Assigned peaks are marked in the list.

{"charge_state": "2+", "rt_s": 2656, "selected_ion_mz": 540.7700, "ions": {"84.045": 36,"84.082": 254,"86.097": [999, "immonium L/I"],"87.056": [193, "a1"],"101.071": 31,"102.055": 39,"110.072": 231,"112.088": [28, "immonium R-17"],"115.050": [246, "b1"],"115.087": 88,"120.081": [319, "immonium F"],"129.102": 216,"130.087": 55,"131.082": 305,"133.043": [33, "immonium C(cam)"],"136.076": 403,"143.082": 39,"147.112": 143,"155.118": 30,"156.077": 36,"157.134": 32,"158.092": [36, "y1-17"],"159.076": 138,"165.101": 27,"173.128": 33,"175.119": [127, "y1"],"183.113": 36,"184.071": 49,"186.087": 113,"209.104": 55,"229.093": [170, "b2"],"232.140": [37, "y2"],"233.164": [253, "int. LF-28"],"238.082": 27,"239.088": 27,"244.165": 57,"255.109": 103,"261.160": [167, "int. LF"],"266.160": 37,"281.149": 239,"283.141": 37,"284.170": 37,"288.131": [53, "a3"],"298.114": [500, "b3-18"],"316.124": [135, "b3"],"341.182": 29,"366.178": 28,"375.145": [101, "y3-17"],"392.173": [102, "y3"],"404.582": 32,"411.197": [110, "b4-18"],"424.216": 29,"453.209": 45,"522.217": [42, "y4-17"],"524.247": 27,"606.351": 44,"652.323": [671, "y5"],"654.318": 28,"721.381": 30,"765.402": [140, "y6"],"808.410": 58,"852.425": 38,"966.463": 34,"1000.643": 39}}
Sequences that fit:
1) [Carbamyl]-ANSILFC[Carbamidomethyl]GR	good
Modified residues: carbamylation on the N-terminus and carbamidomethylation on C7
Chemical formula: C45H73N15O14S
Matched intensity: 57%
Bonds covered: 7 of 8
Protein match: Serpin B9 (SERPINB9, P50453)
Organism: Homo sapiens
Measured neutral mass: 1079.525 Da

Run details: The sample material stems from Homo sapiens. Conditions of this sample: material: lung tissue; clinical group: adjacent non-tumor lung; method: label-free LC-MS/MS, Q Exactive, basic reversed-phase fractionation; fraction: bRPLC fraction 11. The protease here was trypsin. Method used for fragmentation: HCD.